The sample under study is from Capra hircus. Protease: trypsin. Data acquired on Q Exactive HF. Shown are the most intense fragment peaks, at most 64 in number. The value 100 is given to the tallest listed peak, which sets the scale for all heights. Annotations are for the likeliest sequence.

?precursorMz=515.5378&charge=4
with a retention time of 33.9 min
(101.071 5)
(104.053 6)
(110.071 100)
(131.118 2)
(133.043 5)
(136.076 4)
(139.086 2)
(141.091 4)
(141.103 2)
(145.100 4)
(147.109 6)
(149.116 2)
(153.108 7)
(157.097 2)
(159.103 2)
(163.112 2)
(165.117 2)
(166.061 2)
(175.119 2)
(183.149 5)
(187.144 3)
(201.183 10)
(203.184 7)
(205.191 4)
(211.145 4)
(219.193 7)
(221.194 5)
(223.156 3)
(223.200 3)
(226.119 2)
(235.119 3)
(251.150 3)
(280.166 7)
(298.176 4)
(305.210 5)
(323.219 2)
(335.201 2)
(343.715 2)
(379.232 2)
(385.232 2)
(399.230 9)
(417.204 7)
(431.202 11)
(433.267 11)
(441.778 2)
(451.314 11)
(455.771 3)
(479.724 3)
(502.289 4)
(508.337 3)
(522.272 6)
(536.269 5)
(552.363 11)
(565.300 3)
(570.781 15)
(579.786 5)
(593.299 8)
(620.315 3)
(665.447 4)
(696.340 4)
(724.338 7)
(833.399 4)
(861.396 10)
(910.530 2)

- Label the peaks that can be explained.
  451.314 → y1 +K[iTRAQ8plex]
552.363 → y2 +T
665.447 → y3 +L
433.267 → b1 +[iTRAQ8plex]-Q
593.299 → b2 +C[Carbamidomethyl]
724.338 → b3 +M
861.396 → b4 +H
431.202 → b4++
479.724 → b5++ +P
536.269 → b6++ +L
579.786 → b7++ +S
570.781 → b7-H2O++
620.315 → b8-H2O++
565.300 → a2
696.340 → a3
833.399 → a4
183.149 → int. PL-CO
211.145 → int. PL
223.156 → int. HL-CO
235.119 → int. HP
251.150 → int. HL
280.166 → int. PLS-H2O
298.176 → int. PLS
101.071 → Q immonium
104.053 → M immonium
110.071 → H immonium
133.043 → C(cam) immonium
305.210 → tag ion

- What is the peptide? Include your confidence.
  [iTRAQ8plex]-QC[Carbamidomethyl]MHPLSVHLTK[iTRAQ8plex] (prob. 99%)

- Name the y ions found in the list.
  y1, y2 and y3.

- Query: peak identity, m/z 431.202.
  The ion at m/z 431.202 is b4++, corresponding to the first 4 residues (QCMH), charge 2+.

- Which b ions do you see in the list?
  b1, b2, b3, b4, b5, b6 and b7.

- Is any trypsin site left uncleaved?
  None were missed.